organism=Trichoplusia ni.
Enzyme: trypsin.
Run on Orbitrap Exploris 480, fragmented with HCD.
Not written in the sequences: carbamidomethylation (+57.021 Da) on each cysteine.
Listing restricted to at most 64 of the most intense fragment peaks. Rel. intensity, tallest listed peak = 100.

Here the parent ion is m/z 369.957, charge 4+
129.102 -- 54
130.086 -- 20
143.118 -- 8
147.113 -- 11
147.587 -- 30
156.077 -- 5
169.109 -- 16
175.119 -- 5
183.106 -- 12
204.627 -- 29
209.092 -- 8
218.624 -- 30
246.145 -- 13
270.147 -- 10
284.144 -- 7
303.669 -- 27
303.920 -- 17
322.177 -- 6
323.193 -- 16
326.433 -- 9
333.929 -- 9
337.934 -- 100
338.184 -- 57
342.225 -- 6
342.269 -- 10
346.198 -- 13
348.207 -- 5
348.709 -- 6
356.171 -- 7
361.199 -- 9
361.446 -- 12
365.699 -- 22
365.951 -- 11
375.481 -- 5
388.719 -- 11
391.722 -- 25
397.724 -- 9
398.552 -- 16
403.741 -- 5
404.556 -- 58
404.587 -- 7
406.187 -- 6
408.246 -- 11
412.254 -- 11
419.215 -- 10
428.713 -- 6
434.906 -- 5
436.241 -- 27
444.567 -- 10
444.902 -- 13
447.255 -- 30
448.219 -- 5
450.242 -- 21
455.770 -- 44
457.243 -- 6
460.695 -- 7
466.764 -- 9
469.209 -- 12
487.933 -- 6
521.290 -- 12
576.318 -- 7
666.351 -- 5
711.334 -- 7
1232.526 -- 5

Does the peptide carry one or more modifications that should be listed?
Modifications to report: none.

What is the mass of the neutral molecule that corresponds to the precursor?
1475.799 Da, obtained as 4 × (m/z − 1.00728).

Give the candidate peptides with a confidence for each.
{"HRAAMSGVARRHK": "99%"}

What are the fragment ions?
- y(1)-H2O, 129.102
- y(8)++, 455.770
- y(12)+++, 447.255
- b(2)++, 147.587
- b(4)++, 218.624
- b(4), 436.241
- precursor-NH3++++, 365.699
- y(1)-NH3, 130.086
- b(11)+++, 398.552
- y(9)++, 521.290
- b(3)++, 183.106
- y(1), 147.113
- y(7)++, 412.254
- a(4), 408.246
- precursor-NH3++++ iso1, 365.951
- b(4)-NH3, 419.215
- b(7)++, 356.171
- b(5)++, 284.144
- b(7), 711.334
- y(7)-NH3++, 403.741

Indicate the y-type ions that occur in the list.
y1, y7, y8, y9 and y12.

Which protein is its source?
Zinc finger protein on ecdysone puffs-like isoform X1 (LOC113497025, A0A7E5VVB2), residues 375 to 387.

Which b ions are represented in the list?
b2, b3, b4, b5, b7 and b11.

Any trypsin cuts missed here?
Number missed: 3, directly after R2, R10 and R11.